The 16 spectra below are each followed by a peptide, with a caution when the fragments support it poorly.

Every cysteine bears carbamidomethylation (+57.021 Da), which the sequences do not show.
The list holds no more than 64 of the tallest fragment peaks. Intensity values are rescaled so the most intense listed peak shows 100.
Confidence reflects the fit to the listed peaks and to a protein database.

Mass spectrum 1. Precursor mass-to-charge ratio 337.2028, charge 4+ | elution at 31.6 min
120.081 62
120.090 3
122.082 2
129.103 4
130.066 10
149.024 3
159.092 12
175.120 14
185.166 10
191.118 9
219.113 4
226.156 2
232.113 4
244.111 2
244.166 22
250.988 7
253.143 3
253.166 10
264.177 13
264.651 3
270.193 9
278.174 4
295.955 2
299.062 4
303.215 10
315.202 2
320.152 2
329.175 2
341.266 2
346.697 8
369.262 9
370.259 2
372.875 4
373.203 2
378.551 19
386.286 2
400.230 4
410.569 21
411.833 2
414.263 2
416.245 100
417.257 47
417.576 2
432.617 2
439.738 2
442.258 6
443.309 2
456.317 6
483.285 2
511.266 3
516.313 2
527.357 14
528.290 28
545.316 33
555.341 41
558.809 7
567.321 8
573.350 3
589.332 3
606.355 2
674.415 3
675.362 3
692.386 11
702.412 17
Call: VIRVWFQNKR
How sure: 99%
Next best: n/a
Elemental formula: C63H100N20O13
Monoisotopic mass: 1344.7779 Da
Share of listed intensity explained: 68%
Backbone bonds with an ion: 9 of 9
Order not shown by the fragments: none
Identified fragments: 416.245 (y9^3), 120.081 (imm. F), 417.257 (y3), 555.341 (int(IRVW)), 545.316 (y4), 528.290 (y4-NH3), 378.551 (y8^3), 175.120 (y1), 159.092 (imm. W), 692.386 (y5), 303.215 (y2), 185.166 (a2), 369.262 (b3), 270.193 (int(IR)), 346.697 (y5^2), 567.321 (y8^2), 558.809 (y8-NH3^2), 442.258 (int(RVW)), 400.230 (y3-NH3), 264.651 (y4-NH3^2), 675.362 (y5-NH3), 341.266 (a3), 439.738 (y6^2), 226.156 (b4-NH3^2)

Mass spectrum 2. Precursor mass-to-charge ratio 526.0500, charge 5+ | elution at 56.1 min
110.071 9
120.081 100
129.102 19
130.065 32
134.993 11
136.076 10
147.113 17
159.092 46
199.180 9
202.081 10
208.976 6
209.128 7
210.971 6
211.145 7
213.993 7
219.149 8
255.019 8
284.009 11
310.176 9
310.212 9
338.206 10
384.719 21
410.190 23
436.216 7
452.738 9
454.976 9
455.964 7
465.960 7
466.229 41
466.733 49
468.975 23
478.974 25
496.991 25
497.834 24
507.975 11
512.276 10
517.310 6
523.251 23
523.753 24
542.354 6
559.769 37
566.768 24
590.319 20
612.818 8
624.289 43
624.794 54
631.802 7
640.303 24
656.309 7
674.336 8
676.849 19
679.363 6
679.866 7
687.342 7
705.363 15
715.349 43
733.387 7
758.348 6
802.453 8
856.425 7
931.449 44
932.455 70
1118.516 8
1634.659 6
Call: TTHLHNDLWEVFSNPEDWKEK via the M+1 peak
How sure: 90%
Next best: n/a
Elemental formula: C119H169N31O37
Monoisotopic mass: 2624.2296 Da
Share of listed intensity explained: 59%
Backbone bonds with an ion: 11 of 20
Organism: Homo sapiens
Order not shown by the fragments: T1-D7, P15-E16, W18-E20
Identified fragments: 120.081 (imm. F), 932.455 (b8), 624.794 (b10^2 iso1), 466.733 (b8^2), 159.092 (imm. W), 931.449 (y7), 624.289 (b10^2), 466.229 (y7^2), 559.769 (b9^2), 523.753 (y8^2 iso1), 566.768 (y9^2), 640.303 (y10^2), 523.251 (y8^2), 410.190 (b7^2), 590.319 (y4), 129.102 (y1-H2O), 147.113 (y1), 705.363 (y5), 202.081 (int(SN)), 110.071 (imm. H), 1118.516 (b9), 687.342 (y5-H2O)

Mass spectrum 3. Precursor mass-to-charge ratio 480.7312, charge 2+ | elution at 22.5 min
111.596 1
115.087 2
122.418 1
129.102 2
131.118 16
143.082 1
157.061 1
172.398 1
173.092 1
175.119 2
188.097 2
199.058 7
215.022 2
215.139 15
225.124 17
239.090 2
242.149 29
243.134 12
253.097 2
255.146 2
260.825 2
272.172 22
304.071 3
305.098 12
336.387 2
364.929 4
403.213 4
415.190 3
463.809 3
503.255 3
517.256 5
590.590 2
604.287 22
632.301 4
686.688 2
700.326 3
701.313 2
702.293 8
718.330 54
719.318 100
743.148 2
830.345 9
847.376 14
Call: IQN[+0.9840]SNMPR
How sure: 95%
Next best: n/a
Elemental formula: C38H65N13O14S
Monoisotopic mass: 959.4495 Da
Share of listed intensity explained: 58%
Backbone bonds with an ion: 7 of 7
Organism: Homo sapiens
Order not shown by the fragments: none
Identified fragments: 719.318 (y6), 242.149 (b2), 272.172 (y2), 604.287 (y5), 225.124 (b2-NH3), 847.376 (y7), 830.345 (y7-NH3), 702.293 (y6-NH3), 517.256 (y4), 403.213 (y3), 415.190 (y7-H2O^2), 175.119 (y1), 255.146 (y2-NH3)

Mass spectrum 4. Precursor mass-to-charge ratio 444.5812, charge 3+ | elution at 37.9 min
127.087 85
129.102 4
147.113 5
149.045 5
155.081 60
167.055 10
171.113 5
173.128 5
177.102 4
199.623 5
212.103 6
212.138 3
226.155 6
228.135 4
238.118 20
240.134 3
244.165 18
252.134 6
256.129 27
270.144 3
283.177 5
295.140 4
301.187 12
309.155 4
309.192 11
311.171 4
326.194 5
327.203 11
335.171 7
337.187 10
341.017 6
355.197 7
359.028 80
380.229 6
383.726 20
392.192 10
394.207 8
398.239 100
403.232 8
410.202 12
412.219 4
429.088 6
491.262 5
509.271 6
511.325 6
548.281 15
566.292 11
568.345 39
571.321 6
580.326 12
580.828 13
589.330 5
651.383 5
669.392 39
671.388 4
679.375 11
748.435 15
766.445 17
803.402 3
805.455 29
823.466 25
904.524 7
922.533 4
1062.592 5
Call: GPPGTVGPTGLPGPK
How sure: 99%
Next best: n/a
Elemental formula: C60H98N16O18
Monoisotopic mass: 1330.7245 Da
Share of listed intensity explained: 77%
Backbone bonds with an ion: 13 of 14
Organism: Homo sapiens
Order not shown by the fragments: G1-P2
Identified fragments: 398.239 (y4), 127.087 (a2), 155.081 (b2), 669.392 (y7), 568.345 (y6), 805.455 (y9-H2O), 256.129 (int(PGT)), 823.466 (y9), 238.118 (int(PGT-H2O)), 383.726 (y8^2), 244.165 (y2), 766.445 (y8), 548.281 (b7-H2O), 748.435 (y8-H2O), 580.828 (y13-H2O^2 iso1), 580.326 (y13-H2O^2), 410.202 (b5), 301.187 (y3), 566.292 (b7), 392.192 (b5-H2O), 403.232 (y9-H2O^2), 355.197 (int(PGTV)), 904.524 (y10-H2O), 380.229 (y4-H2O), 226.155 (y2-H2O), 252.134 (b3), 511.325 (y5), 509.271 (b6), 171.113 (int(GL)), 326.194 (y7-H2O^2), 491.262 (b6-H2O), 589.330 (y13^2), 1062.592 (y12-H2O), 199.623 (y4^2), 651.383 (y7-H2O), 283.177 (y3-H2O), 147.113 (y1), 309.155 (b4), 129.102 (y1-H2O), 412.219 (int(PGTVG)), 922.533 (y10), 803.402 (b10-H2O)

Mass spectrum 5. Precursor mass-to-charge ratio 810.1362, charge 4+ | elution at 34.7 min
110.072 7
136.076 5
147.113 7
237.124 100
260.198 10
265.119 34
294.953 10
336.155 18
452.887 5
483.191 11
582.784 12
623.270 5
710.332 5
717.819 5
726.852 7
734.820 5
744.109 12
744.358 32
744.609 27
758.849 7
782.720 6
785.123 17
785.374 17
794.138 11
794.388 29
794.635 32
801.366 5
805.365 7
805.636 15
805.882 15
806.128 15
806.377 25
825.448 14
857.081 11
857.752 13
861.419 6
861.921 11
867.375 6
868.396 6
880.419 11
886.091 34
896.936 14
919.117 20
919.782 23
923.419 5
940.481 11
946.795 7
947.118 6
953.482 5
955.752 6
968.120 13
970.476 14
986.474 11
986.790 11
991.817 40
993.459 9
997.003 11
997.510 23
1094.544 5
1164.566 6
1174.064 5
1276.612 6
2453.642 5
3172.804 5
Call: TYAM[+15.9949]VSSHSAGHSLASELVESHDGHEEIIK
How sure: 99%
Next best: n/a
Elemental formula: C137H213N39O50S
Monoisotopic mass: 3236.5044 Da
Share of listed intensity explained: 76%
Backbone bonds with an ion: 16 of 29
Organism: Homo sapiens
Order not shown by the fragments: T1-Y2, S7-H12, S16-L18, V19-E20, S21-H22, G24-E27
Identified fragments: 237.124 (a2), 991.817 (y28^3), 265.119 (b2), 886.091 (y25^3), 794.635 (parent-CH4SO^4 iso2), 744.358 (y28^4 iso1), 794.388 (parent-CH4SO^4 iso1), 744.609 (y28^4 iso2), 806.377 (parent-NH3^4 iso2), 997.510 (y18^2 iso1), 919.117 (y26^3), 336.155 (b3), 805.636 (parent-H2O^4), 806.128 (parent-NH3^4 iso1), 805.882 (parent-NH3^4), 825.448 (y7), 896.936 (y16^2), 968.120 (y27^3), 582.784 (y10^2), 744.109 (y28^4), 857.081 (y24^3), 940.481 (y8), 861.921 (y15^2 iso1), 483.191 (b4), 794.138 (parent-CH4SO^4), 997.003 (y18^2), 260.198 (y2), 993.459 (b28^3), 110.072 (imm. H), 147.113 (y1), 758.849 (b15^2), 1164.566 (y10), 861.419 (y15^2), 955.752 (b27^3), 1276.612 (y24-NH3^2), 136.076 (imm. Y), 623.270 (b12^2), 953.482 (y17^2), 923.419 (b18^2)

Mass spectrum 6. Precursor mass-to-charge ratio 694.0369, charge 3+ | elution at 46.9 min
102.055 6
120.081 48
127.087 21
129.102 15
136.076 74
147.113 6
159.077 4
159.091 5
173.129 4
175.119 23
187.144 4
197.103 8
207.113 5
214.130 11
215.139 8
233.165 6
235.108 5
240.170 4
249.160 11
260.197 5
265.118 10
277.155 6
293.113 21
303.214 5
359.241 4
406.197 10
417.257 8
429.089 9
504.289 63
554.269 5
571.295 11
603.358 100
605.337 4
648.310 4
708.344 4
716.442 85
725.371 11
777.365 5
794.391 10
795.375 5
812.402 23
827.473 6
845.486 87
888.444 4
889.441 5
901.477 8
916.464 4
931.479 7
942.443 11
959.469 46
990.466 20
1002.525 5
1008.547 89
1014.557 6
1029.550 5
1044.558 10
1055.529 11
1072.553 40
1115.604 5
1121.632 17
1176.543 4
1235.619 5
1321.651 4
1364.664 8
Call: GRPENK[+43.0058]SFLYEIVSNKR
How sure: 98%
Next best: n/a
Elemental formula: C91H146N28O28
Monoisotopic mass: 2079.0861 Da
Share of listed intensity explained: 83%
Backbone bonds with an ion: 13 of 16
Organism: Homo sapiens
Order not shown by the fragments: G1-R2, P3-N5
Identified fragments: 603.358 (y5), 1008.547 (y8), 845.486 (y7), 716.442 (y6), 136.076 (imm. Y), 504.289 (y4), 120.081 (imm. F), 959.469 (b8), 1072.553 (b9), 812.402 (b7), 175.119 (y1), 293.113 (int(YE)), 1121.632 (y9), 214.130 (b2), 942.443 (b8-NH3), 725.371 (b6), 249.160 (int(LY-CO)), 1055.529 (b9-NH3), 794.391 (b7-H2O), 265.118 (int(YE-CO)), 406.197 (int(LYE)), 1044.558 (a9), 1364.664 (b11), 417.257 (y3), 197.103 (b2-NH3), 931.479 (a8), 102.055 (imm. E), 827.473 (y7-H2O), 277.155 (int(LY)), 554.269 (b5), 235.108 (int(SF)), 1235.619 (b10), 889.441 (b15^2), 207.113 (int(SF-CO)), 303.214 (y2), 795.375 (b7-NH3), 708.344 (b6-NH3)

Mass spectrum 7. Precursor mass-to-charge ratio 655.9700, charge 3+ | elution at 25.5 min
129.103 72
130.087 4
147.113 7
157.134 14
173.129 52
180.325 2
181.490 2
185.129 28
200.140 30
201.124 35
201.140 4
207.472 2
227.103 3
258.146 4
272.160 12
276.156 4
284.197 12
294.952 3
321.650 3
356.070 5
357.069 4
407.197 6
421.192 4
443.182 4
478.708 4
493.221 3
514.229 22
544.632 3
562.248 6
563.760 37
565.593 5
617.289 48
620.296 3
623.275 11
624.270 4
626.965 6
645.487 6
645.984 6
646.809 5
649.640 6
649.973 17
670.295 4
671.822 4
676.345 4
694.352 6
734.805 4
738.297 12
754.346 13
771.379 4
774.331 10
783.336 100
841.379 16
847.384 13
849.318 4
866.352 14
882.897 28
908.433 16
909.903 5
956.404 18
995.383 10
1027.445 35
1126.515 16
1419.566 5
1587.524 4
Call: SLAKPETDKEQDSEMEK via the M+1 peak
How sure: 90%
Next best: n/a
Elemental formula: C80H133N21O34S
Monoisotopic mass: 1963.9045 Da
Share of listed intensity explained: 61%
Backbone bonds with an ion: 13 of 16
Organism: Homo sapiens
Order not shown by the fragments: S1-L2, T7-D8, S13-E14
Identified fragments: 783.336 (y13^2), 129.103 (y1-H2O), 173.129 (a2), 201.124 (b2), 200.140 (int(AK)), 882.897 (y15^2), 185.129 (int(LA)), 649.973 (parent-NH3^3), 866.352 (y7), 157.134 (int(LA-CO)), 847.384 (y14^2), 738.297 (y6), 272.160 (b3), 623.275 (y5), 774.331 (y13-H2O^2), 995.383 (y8), 147.113 (y1), 562.248 (y9^2), 649.640 (parent-H2O^3), 407.197 (y3), 909.903 (b16^2), 276.156 (y2), 258.146 (y2-H2O), 670.295 (y11^2), 671.822 (b12^2), 849.318 (y7-NH3), 734.805 (y12^2), 130.087 (y1-NH3), 227.103 (int(PE))

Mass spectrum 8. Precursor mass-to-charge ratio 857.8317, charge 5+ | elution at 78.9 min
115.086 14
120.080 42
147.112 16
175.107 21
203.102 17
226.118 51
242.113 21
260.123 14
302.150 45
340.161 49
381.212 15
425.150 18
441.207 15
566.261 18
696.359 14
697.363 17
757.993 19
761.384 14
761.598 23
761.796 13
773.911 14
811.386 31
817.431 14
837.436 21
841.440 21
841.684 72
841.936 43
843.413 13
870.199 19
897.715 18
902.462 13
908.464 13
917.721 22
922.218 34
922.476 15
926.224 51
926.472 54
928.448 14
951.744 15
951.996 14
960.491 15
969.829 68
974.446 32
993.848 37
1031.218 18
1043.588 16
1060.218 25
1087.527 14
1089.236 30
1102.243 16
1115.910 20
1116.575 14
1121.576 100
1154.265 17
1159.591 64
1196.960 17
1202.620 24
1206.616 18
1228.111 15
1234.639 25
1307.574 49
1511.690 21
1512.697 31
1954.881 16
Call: ATFYTPQNPSSLAPAPLRPLEDREQLYSTILSHQCQR
How sure: 60%
Next best: n/a
Identified fragments: 1121.576 (y29^3), 969.829 (y24^3), 1159.591 (y30^3), 340.161 (int(PQN)), 302.150 (b3-H2O), 120.080 (imm. F), 1089.236 (y28^3), 1234.639 (y32^3), 1060.218 (y27^3), 566.261 (b5-H2O), 1031.218 (y26^3), 441.207 (int(TPQN)), 928.448 (y7)

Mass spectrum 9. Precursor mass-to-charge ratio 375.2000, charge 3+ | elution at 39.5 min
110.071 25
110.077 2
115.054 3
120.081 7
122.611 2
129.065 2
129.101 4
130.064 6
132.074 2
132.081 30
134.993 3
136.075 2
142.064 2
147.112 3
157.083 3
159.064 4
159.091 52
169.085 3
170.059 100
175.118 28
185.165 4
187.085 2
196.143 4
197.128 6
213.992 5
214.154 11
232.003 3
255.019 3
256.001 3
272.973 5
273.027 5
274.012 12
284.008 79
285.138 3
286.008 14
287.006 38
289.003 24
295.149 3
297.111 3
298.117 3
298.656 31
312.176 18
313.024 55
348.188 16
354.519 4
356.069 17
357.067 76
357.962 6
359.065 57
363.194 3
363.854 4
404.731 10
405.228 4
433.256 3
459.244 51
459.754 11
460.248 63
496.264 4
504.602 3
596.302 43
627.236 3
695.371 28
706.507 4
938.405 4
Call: WQIVHFHR via the M+1 peak
How sure: 80%
Next best: WQ[+0.9840]IVHFHR (10%)
Organism: Homo sapiens
Identified fragments (top candidate): 460.248 (y7-NH3^2), 159.091 (imm. W), 459.244 (y3), 596.302 (y4), 298.656 (y4^2), 175.118 (y1), 695.371 (y5), 110.071 (imm. H), 312.176 (y2), 348.188 (y5^2), 404.731 (y6^2), 120.081 (imm. F), 295.149 (y2-NH3), 298.117 (b2-NH3)

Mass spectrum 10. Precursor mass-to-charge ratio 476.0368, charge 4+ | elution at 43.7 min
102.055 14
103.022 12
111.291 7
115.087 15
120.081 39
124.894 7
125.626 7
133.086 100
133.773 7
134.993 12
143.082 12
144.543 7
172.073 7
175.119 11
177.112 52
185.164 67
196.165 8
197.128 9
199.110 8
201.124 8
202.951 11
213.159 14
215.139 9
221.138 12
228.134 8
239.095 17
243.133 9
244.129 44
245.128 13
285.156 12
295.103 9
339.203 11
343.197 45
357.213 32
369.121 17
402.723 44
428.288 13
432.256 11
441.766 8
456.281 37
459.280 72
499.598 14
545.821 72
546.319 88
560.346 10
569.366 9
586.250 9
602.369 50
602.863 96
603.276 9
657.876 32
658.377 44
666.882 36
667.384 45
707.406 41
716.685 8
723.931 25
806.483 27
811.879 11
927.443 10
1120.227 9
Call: VISGVLQ[+0.9840]LGNIVFKKER
How sure: 70%
Next best: VISGVLQLGN[+0.9840]IVFKKER (30%)
Organism: Homo sapiens
Identified fragments (top candidate): 546.319 (y9^2 iso1), 545.821 (y9^2), 185.164 (a2), 602.369 (y10^2), 667.384 (y11^2 iso1), 658.377 (y11-NH3^2), 244.129 (int(SGV)), 120.081 (imm. F), 456.281 (b5), 666.882 (y11^2), 357.213 (b4), 657.876 (y11-H2O^2), 806.483 (y6), 213.159 (b2), 102.055 (imm. E), 428.288 (a5), 285.156 (int(LGN)), 175.119 (y1), 339.203 (b4-H2O), 432.256 (y3), 560.346 (y4), 569.366 (b6)

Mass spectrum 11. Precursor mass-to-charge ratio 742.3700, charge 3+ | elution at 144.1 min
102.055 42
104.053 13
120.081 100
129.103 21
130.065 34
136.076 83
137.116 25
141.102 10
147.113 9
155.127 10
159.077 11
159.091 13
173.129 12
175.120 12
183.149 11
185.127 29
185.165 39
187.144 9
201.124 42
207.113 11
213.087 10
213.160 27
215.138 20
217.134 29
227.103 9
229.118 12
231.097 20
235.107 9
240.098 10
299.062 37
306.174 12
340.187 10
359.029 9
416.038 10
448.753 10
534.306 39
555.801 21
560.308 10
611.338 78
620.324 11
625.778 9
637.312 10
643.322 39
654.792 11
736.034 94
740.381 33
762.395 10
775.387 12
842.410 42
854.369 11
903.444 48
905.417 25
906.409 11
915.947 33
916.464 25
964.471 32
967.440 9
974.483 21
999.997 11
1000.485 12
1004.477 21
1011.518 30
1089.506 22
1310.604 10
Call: QPAPFSDEIEVDFSKPYVR via the M+1 peak
How sure: 85%
Next best: n/a
Elemental formula: C102H150N24O32
Monoisotopic mass: 2223.0848 Da
Share of listed intensity explained: 42%
Backbone bonds with an ion: 10 of 18
Organism: Homo sapiens
Order not shown by the fragments: Q1-P2, S6-I9, F13-K15, P16-V18
Identified fragments: 120.081 (imm. F), 736.034 (parent-H2O^3), 136.076 (imm. Y), 842.410 (y14^2), 102.055 (imm. E), 643.322 (y16^3), 534.306 (y4), 915.947 (y15^2), 964.471 (y16^2), 1011.518 (y8), 555.801 (y9^2), 175.120 (y1), 999.997 (y17^2), 854.369 (b8-H2O), 620.324 (y10^2), 448.753 (y7^2), 1310.604 (b12-H2O), 967.440 (b9-H2O)

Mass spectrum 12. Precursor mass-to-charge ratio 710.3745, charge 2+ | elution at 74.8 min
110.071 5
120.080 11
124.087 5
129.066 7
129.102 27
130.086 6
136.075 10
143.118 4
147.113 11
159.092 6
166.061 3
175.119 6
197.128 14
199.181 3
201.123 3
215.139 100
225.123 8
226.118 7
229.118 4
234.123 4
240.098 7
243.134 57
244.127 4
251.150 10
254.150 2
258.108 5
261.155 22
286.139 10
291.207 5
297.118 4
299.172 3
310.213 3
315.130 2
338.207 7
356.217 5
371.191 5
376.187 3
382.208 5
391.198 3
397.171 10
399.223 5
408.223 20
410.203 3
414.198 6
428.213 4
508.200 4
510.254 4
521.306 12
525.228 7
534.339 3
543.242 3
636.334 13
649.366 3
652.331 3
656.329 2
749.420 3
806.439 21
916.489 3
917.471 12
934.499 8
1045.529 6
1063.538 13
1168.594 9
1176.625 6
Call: EIIEQGIDLFNK via the M+1 peak
How sure: 90%
Next best: n/a
Elemental formula: C64H103N15O21
Monoisotopic mass: 1417.7453 Da
Share of listed intensity explained: 75%
Backbone bonds with an ion: 10 of 11
Organism: Homo sapiens
Order not shown by the fragments: E1-I2
Identified fragments: 215.139 (a2), 243.134 (b2), 129.102 (y1-H2O), 261.155 (y2), 806.439 (y7), 408.223 (y3), 636.334 (y5), 1063.538 (y9), 917.471 (y8-NH3), 521.306 (y4), 147.113 (y1), 120.080 (imm. F), 286.139 (int(GID)), 225.123 (b2-H2O), 934.499 (y8), 338.207 (b3-H2O), 240.098 (int(EQ-H2O)), 1176.625 (y10), 414.198 (int(QGID)), 1045.529 (y9-H2O), 130.086 (y1-NH3), 258.108 (int(EQ)), 356.217 (b3), 371.191 (int(IEQ)), 399.223 (int(GIDL)), 244.127 (y2-NH3), 297.118 (int(EQG-H2O)), 229.118 (int(ID)), 428.213 (int(IEQG)), 916.489 (y8-H2O), 201.123 (int(ID-CO)), 749.420 (y6), 376.187 (int(DLF)), 299.172 (int(QGI)), 391.198 (y3-NH3), 652.331 (b6-H2O), 315.130 (int(EQG))

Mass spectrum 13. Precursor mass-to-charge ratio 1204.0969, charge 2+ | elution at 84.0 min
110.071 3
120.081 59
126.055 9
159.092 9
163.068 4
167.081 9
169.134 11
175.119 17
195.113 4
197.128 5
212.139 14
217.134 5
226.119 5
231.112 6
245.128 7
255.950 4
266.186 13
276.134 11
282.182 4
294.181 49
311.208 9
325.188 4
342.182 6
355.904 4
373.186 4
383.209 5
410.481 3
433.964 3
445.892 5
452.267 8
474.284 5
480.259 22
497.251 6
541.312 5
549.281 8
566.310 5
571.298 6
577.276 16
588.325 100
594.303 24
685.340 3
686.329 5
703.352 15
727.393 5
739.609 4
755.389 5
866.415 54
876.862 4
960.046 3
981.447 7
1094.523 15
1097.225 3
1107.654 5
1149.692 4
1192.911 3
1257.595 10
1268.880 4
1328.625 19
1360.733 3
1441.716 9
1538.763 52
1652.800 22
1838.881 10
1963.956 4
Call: GAFPPVWNPIAYLDYN[+0.9840]NLWR
How sure: 98%
Next best: n/a
Elemental formula: C117H159N27O29
Monoisotopic mass: 2406.1797 Da
Share of listed intensity explained: 77%
Backbone bonds with an ion: 15 of 19
Organism: Homo sapiens
Order not shown by the fragments: G1-F3, P5-V6, L18-W19
Identified fragments: 588.325 (y4), 120.081 (imm. F), 866.415 (y6), 1538.763 (y12), 294.181 (int(PPV)), 594.303 (int(PPVWN)), 480.259 (int(PPVW)), 1652.800 (y13), 1328.625 (y10), 175.119 (y1), 703.352 (y5), 1094.523 (y8), 169.134 (int(PV-CO)), 276.134 (b3), 1257.595 (y9), 1838.881 (y14), 159.092 (imm. W), 1441.716 (y11), 245.128 (int(FP)), 981.447 (y7), 571.298 (y4-NH3), 497.251 (int(PVWN)), 342.182 (int(FPP)), 727.393 (a7), 217.134 (int(FP-CO)), 383.209 (int(PVW)), 197.128 (int(PV)), 755.389 (b7), 474.284 (y3), 686.329 (y5-NH3), 325.188 (int(NPI)), 195.113 (int(PP)), 373.186 (b4), 282.182 (int(PIA))

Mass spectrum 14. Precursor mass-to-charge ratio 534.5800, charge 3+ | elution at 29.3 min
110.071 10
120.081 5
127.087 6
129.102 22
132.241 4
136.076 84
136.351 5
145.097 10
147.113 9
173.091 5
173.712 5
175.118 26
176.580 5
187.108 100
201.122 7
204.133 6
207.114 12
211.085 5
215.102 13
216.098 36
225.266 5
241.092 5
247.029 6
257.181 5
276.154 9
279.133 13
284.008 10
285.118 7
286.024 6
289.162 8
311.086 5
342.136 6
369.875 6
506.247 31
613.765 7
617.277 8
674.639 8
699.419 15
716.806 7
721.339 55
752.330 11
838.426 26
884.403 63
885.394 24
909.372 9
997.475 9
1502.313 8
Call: DVSQSSIYSQTEEK via the M+1 peak
How sure: 75%
Next best: DVSQ[+0.9840]SSIYSQTEEK (15%)
Organism: Homo sapiens
Identified fragments (top candidate): 187.108 (a2), 136.076 (imm. Y), 884.403 (y7), 721.339 (y6), 216.098 (int(SQ)), 506.247 (y4), 129.102 (y1-H2O), 215.102 (b2), 997.475 (y8), 276.154 (y2), 147.113 (y1), 617.277 (y5-NH3), 201.122 (int(SI))

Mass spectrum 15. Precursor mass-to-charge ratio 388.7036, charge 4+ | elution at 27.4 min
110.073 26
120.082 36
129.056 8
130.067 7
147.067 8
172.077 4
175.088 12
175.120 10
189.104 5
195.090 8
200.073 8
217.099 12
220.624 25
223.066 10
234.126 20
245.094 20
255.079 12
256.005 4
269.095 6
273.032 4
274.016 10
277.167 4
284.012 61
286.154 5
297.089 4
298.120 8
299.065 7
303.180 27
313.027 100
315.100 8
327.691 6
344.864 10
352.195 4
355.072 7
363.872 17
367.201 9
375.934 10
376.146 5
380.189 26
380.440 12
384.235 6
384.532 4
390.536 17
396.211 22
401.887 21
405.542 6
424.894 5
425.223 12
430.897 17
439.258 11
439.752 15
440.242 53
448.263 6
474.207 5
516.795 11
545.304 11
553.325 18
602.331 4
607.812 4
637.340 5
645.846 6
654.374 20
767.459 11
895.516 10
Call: NFSNGHQLTIHQR
How sure: 99%
Next best: n/a
Elemental formula: C66H102N24O20
Monoisotopic mass: 1550.7702 Da
Share of listed intensity explained: 49%
Backbone bonds with an ion: 11 of 12
Organism: Homo sapiens
Order not shown by the fragments: N1-F2
Identified fragments: 440.242 (y3), 120.082 (imm. F), 303.180 (y2), 110.073 (imm. H), 220.624 (y3^2), 401.887 (y10^3), 654.374 (y5), 234.126 (a2), 245.094 (b2-NH3), 553.325 (y4), 430.897 (y11^3), 363.872 (y9^3), 439.752 (y7-NH3^2), 767.459 (y6), 439.258 (y7-H2O^2), 545.304 (y9^2), 516.795 (y8^2), 344.864 (y8^3), 175.120 (y1), 895.516 (y7), 195.090 (int(GH)), 384.235 (y6^2), 645.846 (y11^2), 327.691 (y5^2), 448.263 (y7^2), 286.154 (y2-NH3), 277.167 (y4^2), 602.331 (y10^2)

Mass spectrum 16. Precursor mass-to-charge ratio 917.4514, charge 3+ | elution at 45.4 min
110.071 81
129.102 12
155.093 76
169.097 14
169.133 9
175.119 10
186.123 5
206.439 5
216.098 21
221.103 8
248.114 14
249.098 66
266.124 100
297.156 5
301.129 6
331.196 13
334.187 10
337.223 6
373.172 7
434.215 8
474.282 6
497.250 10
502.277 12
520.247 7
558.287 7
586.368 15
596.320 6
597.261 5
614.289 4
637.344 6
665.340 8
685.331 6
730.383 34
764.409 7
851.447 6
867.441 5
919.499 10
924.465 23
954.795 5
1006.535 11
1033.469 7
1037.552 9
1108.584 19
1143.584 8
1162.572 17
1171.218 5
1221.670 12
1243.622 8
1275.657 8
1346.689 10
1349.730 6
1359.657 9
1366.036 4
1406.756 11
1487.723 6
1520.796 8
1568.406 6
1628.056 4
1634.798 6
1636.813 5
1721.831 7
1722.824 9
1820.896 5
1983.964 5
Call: HQPAPVHYVSFQSEHSAFDRVPSK
How sure: 99%
Next best: n/a
Elemental formula: C124H180N36O36
Monoisotopic mass: 2749.3361 Da
Share of listed intensity explained: 55%
Backbone bonds with an ion: 13 of 23
Organism: Homo sapiens
Order not shown by the fragments: H1-Q2, P3-A4, P5-H7, S13-E14, A17-D19, R20-V21, P22-K24
Identified fragments: 266.124 (b2), 110.071 (imm. H), 249.098 (b2-NH3), 216.098 (int(QS)), 586.368 (y5), 248.114 (b2-H2O), 169.097 (int(PA)), 331.196 (y3), 502.277 (int(PAPVH)), 129.102 (y1-H2O), 1006.535 (y9), 919.499 (y8), 334.187 (int(PVH)), 497.250 (int(PVHY)), 1722.824 (y15 iso1), 1359.657 (y12), 665.340 (int(PAPVHY)), 1143.584 (y10), 434.215 (b4), 1721.831 (y15), 1634.798 (y14), 301.129 (int(HY)), 596.320 (int(PVHYV)), 1487.723 (y13), 1820.896 (y16), 297.156 (int(QPA)), 1983.964 (y17)

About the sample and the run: The sample was sourced from Homo sapiens. Protease for the digest: trypsin. The spectra were recorded with HCD fragmentation.